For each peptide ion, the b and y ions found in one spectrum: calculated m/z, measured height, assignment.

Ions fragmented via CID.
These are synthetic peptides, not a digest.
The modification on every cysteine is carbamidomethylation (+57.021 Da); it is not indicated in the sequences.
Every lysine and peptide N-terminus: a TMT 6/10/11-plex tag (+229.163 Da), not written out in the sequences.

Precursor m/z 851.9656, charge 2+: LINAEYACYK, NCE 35
343.254,43(b1)  376.276,24(y1)
456.338,30(b2)  539.339,15(y2)
570.381,33(b3)  641.418,25(b4)
699.370,32(y3)  770.461,100(b5)
933.524,76(b6)  1004.561,24(b7)
1062.513,31(y6)  1133.550,22(y7)
1164.592,15(b8)  1247.593,44(y8)
1327.655,11(b9)  1360.677,40(y9)

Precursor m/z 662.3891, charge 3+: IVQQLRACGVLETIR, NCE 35
288.203,2(y2)  316.192,2(y5^2+)
343.254,14(b1)  389.251,23(y3)
442.323,17(b2)  474.253,2(y8^2+)
484.316,12(b6^2+)  509.771,1(y9^2+)
518.293,5(y4)  519.835,3(b7^2+)
570.381,11(b3)  587.822,3(y10^2+)
599.850,6(b8^2+)  628.361,16(b9^2+)
631.377,20(y5)  644.364,9(y11^2+)
677.895,40(b10^2+)  698.440,15(b4)
708.393,3(y12^2+)  730.446,5(y6)
734.437,42(b11^2+)  772.422,6(y13^2+)
787.467,16(y7)  798.958,100(b12^2+)
811.524,8(b5)  821.956,48(y14^2+)
849.482,58(b13^2+)  906.024,14(b14^2+)
947.498,11(y8)  967.625,2(b6)
1018.535,16(y9)  1255.714,1(b9)
1354.783,1(b10)

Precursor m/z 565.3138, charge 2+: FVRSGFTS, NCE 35
207.098,9(y2)  327.664,1(y6^2+)
360.224,6(b4^2+)  377.239,12(b1)
388.734,8(b5^2+)  462.269,20(b6^2+)
476.307,20(b2)  512.792,100(b7^2+)
632.408,4(b3)  654.321,5(y6)
719.440,1(b4)  753.389,21(y7)
776.462,1(b5)  923.530,7(b6)
1024.578,1(b7)

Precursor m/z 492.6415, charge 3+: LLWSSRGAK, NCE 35
188.642,2(y1^2+)  330.721,1(y4^2+)
343.254,10(b1)  374.237,3(y5^2+)
376.276,11(y1)  417.753,3(y6^2+)
447.313,7(y2)  456.338,11(b2)
504.334,26(y3)  510.793,12(y7^2+)
515.306,1(b7^2+)  550.824,2(b8^2+)
567.335,9(y8^2+)  642.418,10(b3)
660.435,100(y4)  729.450,7(b4)
816.482,3(b5)  834.500,2(y6)

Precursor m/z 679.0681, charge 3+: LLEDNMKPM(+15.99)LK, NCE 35
343.254,24(b1)  367.228,4(y4^2+)
376.276,31(y1)  456.338,14(b2)
489.360,9(y2)  545.857,52(y5^2+)
585.381,18(b3)  611.377,9(y6^2+)
636.395,100(y3)  651.878,43(b7^2+)
668.398,44(y7^2+)  700.408,85(b4)
725.912,18(y8^2+)  733.448,12(y4)
773.922,2(b9^2+)  790.433,19(y9^2+)
814.451,60(b5)  830.464,29(b10^2+)
846.975,24(y10^2+)  945.491,37(b6)
1090.706,7(y5)